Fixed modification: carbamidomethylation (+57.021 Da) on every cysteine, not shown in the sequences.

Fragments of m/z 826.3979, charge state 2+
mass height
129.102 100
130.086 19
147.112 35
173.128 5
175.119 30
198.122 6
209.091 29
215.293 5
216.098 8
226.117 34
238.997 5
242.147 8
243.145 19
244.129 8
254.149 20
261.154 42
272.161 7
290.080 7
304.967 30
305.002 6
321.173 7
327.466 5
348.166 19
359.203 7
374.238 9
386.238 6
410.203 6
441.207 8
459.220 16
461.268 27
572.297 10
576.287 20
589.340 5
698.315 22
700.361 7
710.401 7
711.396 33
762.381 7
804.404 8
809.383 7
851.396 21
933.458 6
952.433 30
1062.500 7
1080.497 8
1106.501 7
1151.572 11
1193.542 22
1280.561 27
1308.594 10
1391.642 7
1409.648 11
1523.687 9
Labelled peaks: 129.102 is y1-H2O; 130.086 is y1-NH3; 147.112 is y1; 216.098 is NT internal; 226.117 is b2-NH3; 242.147 is LQ internal; 243.145 is b2; 244.129 is y2-NH3; 261.154 is y2; 290.080 is CE internal; 374.238 is y3; 441.207 is b4-H2O; 459.220 is b4; 461.268 is y4; 572.297 is b5; 700.361 is b6; 851.396 is y7; 952.433 is y8; 1062.500 is b9; 1080.497 is y9; 1308.594 is y11; 1391.642 is b12; 1409.648 is y12; 1523.687 is y13
Hits:
1) KNTDLQTTCESLNK | 99%
Elemental formula: C66H114N20O27S
Calculated mass: 1650.7883 Da
Backbone bonds with an ion: 12 of 13
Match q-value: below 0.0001
Protein match: Protein CIP2A (Cip2a, Q8BWY9)
Species: Mus musculus
Neutral mass: 1650.781 Da

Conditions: Biological source: Mus musculus. Sample conditions: material: male germ cells; fraction: fraction 1. The peptides result from digestion with trypsin. The spectra come from Q Exactive HF, and fragmentation was by HCD.